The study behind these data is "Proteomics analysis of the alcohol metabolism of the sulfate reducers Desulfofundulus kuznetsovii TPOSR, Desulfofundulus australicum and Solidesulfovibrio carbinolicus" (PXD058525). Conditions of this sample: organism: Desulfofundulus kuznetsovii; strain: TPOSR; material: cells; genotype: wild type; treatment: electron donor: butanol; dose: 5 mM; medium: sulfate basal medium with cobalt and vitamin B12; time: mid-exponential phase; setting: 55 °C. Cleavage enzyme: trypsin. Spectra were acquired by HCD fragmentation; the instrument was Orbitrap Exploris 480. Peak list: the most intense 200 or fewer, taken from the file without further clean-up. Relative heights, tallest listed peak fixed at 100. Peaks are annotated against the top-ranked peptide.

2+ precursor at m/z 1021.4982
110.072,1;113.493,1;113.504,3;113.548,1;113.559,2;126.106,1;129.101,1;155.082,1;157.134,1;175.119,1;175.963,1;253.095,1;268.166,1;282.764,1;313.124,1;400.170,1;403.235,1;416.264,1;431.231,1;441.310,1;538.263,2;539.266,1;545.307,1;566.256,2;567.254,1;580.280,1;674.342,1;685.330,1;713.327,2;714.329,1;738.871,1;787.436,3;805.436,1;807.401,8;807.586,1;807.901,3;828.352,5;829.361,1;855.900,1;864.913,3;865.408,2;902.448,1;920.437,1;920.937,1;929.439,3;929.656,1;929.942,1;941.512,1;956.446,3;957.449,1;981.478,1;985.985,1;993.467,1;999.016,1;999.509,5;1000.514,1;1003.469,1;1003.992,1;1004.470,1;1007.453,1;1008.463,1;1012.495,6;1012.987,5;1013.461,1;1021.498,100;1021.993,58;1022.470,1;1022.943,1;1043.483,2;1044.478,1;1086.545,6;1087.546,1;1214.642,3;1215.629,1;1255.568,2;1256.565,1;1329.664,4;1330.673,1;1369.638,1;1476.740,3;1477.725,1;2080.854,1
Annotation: 1021.498 = parent^2; 1021.993 = parent^2 13C; 807.401 = y13^2; 1012.495 = parent-H2O^2; 1086.545 = y9; 999.509 = y8; 828.352 = b7; 1329.664 = y11; 807.901 = y13^2 13C; 1214.642 = y10; 787.436 = y6; 864.913 = y14^2; 929.439 = y15^2; 1476.740 = y12; 956.446 = b8; 713.327 = b6; 566.256 = b5; 538.263 = a5; 865.408 = y14^2 13C; 1043.483 = b9; 1255.568 = b11; 1000.514 = y8 13C; 1330.673 = y11 13C; 1087.546 = y9 13C; 175.119 = y1; 929.942 = y15^2 13C; 685.330 = a6; 545.307 = y4; 957.449 = b8 13C; 920.437 = y15-H2O^2; 920.937 = y15-H2O^2 13C; 416.264 = y3; 829.361 = b7 13C; 110.072 = immonium H; 985.985 = y16^2; 738.871 = y12^2; 674.342 = y5; 1044.478 = b9 13C; 1256.565 = b11 13C; 714.329 = b6 13C; 157.134 = a2; 253.095 = int DH; 539.266 = a5 13C; 567.254 = b5 13C; 855.900 = y14-H2O^2; 902.448 = y7
First choice: AIEDHFDKSPDLEEQLR
P(correct): 99%
Mods: none
Theoretical neutral mass: 2040.9752 Da
Precursor mass error: +3.2 ppm